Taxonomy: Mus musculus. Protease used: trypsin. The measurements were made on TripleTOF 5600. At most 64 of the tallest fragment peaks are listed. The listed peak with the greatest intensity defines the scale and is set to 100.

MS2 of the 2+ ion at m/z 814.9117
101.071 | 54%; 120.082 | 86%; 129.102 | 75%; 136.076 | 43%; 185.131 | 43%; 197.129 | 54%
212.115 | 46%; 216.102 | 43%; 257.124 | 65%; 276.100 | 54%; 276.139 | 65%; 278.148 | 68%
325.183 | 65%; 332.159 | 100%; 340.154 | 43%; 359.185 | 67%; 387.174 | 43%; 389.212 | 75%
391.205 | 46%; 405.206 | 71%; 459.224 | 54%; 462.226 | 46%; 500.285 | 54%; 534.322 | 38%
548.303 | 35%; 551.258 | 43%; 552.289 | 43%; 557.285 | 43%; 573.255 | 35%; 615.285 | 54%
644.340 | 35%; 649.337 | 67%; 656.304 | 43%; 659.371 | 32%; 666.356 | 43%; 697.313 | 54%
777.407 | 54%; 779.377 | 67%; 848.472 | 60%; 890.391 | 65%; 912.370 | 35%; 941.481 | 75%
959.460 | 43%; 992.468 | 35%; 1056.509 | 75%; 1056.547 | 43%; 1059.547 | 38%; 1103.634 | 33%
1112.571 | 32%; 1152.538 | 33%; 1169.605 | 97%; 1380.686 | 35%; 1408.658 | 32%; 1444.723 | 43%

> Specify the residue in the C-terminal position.
K, that is, lysine.

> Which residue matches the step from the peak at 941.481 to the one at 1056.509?
Gap of 115.028 observed, consistent with residue mass 115.027 for aspartate (D).

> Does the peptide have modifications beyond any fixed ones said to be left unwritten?
Yes. What should be reported: oxidation on M3.

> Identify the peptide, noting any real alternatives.
ALM[Oxidation]QLDFQQFLMK
Reliability: confident, 99%

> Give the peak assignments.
{"101.071": "imm. Q", "120.082": "imm. F", "129.102": "y1-H2O", "185.131": "b2", "278.148": "y2", "332.159": "b3", "389.212": "QFL internal", "551.258": "FQQF internal", "649.337": "y10++", "666.356": "y5", "777.407": "y6-NH3", "779.377": "y12++", "941.481": "y7", "1056.509": "y8", "1169.605": "y9", "1380.686": "y11-CH4SO", "1444.723": "y11"}

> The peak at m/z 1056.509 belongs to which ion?
It is y8 at m/z 1056.509: the last 8 residues (DFQQFLMK), charge 1+.